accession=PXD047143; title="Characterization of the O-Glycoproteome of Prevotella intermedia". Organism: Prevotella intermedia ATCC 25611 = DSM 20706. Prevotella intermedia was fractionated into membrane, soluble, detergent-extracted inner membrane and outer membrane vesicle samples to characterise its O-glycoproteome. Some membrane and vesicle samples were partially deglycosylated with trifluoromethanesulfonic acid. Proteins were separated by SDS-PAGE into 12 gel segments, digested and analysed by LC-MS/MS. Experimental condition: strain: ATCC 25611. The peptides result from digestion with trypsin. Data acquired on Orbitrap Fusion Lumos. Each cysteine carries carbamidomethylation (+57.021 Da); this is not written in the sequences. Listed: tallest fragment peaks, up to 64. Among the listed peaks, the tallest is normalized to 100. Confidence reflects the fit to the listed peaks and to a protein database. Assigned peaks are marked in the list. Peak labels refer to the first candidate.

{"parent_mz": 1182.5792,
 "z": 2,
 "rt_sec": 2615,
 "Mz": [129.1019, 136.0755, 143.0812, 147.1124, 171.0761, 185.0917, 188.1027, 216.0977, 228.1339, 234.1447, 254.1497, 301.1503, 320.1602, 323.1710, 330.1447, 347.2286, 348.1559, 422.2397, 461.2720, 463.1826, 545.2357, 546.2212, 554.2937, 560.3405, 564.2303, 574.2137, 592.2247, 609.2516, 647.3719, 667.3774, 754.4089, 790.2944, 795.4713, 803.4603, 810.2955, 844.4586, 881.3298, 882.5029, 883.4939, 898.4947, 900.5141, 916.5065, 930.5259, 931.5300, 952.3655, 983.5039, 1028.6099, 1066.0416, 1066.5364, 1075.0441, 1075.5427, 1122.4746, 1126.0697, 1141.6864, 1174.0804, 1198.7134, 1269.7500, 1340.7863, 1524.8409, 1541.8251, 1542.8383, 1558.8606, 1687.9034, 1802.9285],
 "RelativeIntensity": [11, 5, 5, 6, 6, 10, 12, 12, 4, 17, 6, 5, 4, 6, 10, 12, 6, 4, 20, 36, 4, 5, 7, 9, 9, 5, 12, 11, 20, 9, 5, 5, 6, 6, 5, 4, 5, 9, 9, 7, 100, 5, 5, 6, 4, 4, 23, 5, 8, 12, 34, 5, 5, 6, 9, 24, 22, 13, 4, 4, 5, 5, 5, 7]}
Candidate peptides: unknown
Neutral mass: 2363.144 Da